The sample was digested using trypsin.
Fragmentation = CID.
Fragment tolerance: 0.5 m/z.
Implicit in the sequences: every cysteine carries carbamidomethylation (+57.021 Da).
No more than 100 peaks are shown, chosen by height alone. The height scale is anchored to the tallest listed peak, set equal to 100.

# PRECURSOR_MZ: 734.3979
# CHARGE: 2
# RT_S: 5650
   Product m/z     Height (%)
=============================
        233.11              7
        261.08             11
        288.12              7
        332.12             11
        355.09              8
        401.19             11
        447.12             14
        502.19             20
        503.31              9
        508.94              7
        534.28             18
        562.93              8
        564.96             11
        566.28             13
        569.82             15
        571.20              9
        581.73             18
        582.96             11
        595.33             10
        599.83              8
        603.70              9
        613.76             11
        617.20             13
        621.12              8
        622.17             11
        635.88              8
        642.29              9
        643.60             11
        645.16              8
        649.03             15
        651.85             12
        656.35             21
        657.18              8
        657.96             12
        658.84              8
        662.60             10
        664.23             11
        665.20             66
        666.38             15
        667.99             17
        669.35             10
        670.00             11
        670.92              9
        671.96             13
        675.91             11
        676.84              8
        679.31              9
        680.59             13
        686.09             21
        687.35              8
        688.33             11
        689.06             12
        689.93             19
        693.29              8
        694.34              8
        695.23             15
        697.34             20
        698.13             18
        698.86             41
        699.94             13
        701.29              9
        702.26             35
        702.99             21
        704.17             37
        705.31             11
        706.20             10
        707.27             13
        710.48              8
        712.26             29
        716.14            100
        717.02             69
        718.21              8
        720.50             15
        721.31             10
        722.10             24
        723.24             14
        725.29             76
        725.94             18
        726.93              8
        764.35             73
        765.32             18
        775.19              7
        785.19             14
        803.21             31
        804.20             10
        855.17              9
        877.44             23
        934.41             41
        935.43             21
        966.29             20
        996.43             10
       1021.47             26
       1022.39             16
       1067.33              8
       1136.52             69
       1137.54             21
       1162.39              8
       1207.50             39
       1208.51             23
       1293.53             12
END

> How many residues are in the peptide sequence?
Length: 13 residues.

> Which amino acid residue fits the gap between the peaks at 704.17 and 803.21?
The gap amounts to 99.04; the matching residue is valine (V) at residue mass 99.07.

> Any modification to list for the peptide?
Yes: oxidation on M1.

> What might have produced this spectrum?
M(+15.99)LADSGIVYTLLR (prob. 0.99)

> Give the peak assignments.
233.11	a2
261.08	b2
288.12	y2
332.12	b3
401.19	y3
447.12	b4
502.19	y4
665.20	y5
666.38	y5 13C
704.17	b7
705.31	b7 13C
725.29	precursor-H2O++
764.35	y6
765.32	y6 13C
775.19	a8
803.21	b8
804.20	b8 13C
877.44	y7
934.41	y8
935.43	y8 13C
966.29	b9
1021.47	y9
1022.39	y9 13C
1067.33	b10
1136.52	y10
1137.54	y10 13C
1207.50	y11
1208.51	y11 13C
1293.53	b12

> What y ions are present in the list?
y2, y3, y4, y5, y6, y7, y8, y9, y10 and y11.

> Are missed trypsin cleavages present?
Count: 0.